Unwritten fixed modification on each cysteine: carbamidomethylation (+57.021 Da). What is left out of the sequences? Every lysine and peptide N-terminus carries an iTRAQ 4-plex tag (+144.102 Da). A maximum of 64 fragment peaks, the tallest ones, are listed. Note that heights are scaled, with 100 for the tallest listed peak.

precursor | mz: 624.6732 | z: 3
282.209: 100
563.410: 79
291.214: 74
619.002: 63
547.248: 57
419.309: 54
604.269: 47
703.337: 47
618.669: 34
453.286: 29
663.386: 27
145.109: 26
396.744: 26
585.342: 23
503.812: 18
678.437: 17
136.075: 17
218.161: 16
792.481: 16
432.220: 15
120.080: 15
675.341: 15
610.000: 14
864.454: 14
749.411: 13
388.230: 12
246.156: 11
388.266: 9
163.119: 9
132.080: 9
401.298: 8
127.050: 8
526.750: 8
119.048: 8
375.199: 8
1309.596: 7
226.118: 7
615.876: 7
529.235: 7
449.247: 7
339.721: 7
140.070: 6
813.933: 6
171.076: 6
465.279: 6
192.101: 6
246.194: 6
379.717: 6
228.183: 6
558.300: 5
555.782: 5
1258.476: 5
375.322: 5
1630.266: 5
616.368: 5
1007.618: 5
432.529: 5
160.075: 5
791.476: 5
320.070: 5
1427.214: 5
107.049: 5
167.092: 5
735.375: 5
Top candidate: TEGDGVYTLNDKK
Match confidence: 99%
Not ruled out: none in contention
Elemental formula: C73[13C]9H134N19[15N]3O27
Matched intensity: 74%
Bond coverage: 12 of 12
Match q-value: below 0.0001
Observed mass: 1870.998 Da
Explained peaks:
282.209: 100 [y2^2]
563.410: 79 [y2]
291.214: 74 [y1]
619.002: 63 [parent-NH3^3]
547.248: 57 [b4]
419.309: 54 [unassigned]
604.269: 47 [b5]
703.337: 47 [b6]
618.669: 34 [parent-H2O^3]
453.286: 29 [y5^2]
663.386: 27 [y9^2]
145.109: 26 [cleaved tag]
396.744: 26 [y4^2]
585.342: 23 [y7^2]
503.812: 18 [y6^2]
678.437: 17 [y3]
136.075: 17 [imm(Y)]
218.161: 16 [a1]
792.481: 16 [y4]
432.220: 15 [b3]
120.080: 15 [unassigned]
675.341: 15 [a6]
610.000: 14 [unassigned]
864.454: 14 [unassigned]
749.411: 13 [y11^2]
388.230: 12 [y4-NH3^2]
246.156: 11 [b1]
388.266: 9 [unassigned]
163.119: 9 [unassigned]
132.080: 9 [unassigned]
401.298: 8 [unassigned]
127.050: 8 [unassigned]
526.750: 8 [unassigned]
119.048: 8 [unassigned]
375.199: 8 [b2]
1309.596: 7 [b11]
226.118: 7 [unassigned]
615.876: 7 [unassigned]
529.235: 7 [b4-H2O]
449.247: 7 [unassigned]
339.721: 7 [y3^2]
140.070: 6 [unassigned]
813.933: 6 [y12^2]
171.076: 6 [unassigned]
465.279: 6 [unassigned]
192.101: 6 [unassigned]
246.194: 6 [unassigned]
379.717: 6 [unassigned]
228.183: 6 [unassigned]
558.300: 5 [unassigned]
555.782: 5 [unassigned]
1258.476: 5 [unassigned]
375.322: 5 [unassigned]
1630.266: 5 [unassigned]
616.368: 5 [unassigned]
1007.618: 5 [unassigned]
432.529: 5 [unassigned]
160.075: 5 [unassigned]
791.476: 5 [unassigned]
320.070: 5 [unassigned]
1427.214: 5 [unassigned]
107.049: 5 [unassigned]
167.092: 5 [unassigned]
735.375: 5 [unassigned]

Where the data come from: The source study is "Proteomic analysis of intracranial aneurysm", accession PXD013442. The sample under study is from Homo sapiens. The sample: material: brain vessel tissue; groups in itraq mix: control and three intracranial aneurysm subgroups (pooled). Cleaved with trypsin. Data were collected with HCD fragmentation on LTQ Orbitrap.